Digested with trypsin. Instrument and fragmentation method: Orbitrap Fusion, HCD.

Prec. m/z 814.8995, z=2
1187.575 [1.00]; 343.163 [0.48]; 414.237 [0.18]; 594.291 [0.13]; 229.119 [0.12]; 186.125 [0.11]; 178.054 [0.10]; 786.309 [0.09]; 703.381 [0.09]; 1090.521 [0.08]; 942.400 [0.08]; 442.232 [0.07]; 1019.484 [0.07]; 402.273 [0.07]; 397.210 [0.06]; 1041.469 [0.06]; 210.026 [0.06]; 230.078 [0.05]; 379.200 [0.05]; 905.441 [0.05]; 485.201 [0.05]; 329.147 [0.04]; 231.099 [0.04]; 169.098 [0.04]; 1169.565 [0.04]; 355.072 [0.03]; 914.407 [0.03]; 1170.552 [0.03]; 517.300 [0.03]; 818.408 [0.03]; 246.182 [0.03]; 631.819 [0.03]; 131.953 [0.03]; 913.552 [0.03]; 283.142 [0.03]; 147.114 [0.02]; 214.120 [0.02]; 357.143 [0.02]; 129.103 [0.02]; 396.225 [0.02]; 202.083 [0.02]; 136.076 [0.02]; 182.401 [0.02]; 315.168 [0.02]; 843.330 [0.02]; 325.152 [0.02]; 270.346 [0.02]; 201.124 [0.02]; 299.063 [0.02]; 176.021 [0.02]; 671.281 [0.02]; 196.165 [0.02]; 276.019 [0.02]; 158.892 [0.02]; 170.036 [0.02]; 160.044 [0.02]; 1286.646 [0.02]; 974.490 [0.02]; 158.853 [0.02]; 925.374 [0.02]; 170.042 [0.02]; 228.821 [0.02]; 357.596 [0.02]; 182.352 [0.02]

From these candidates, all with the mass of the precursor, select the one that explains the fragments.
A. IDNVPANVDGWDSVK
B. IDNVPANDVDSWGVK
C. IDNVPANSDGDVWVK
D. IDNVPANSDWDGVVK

It is D, IDNVPANSDWDGVVK.

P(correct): 99%
What each peak is:
ion	m/z
y1-18	129.103
y1	147.114
internal-PA	169.098
internal-NV-28	186.125
a2	201.124
internal-NS	202.083
internal-NV	214.120
b2	229.119
internal-DN	230.078
y2	246.182
internal-PAN	283.142
a3	315.168
b3-18	325.152
internal-DNV	329.147
b3	343.163
y4	402.273
a4	414.237
b4	442.232
internal-PANSD	485.201
y5	517.300
y11^2+	594.291
internal-PANSDW	671.281
y6	703.381
y7	818.408
y8	905.441
y9	1019.484
y10	1090.521
y11-18	1169.565
y11-17	1170.552
y11	1187.575
y12	1286.646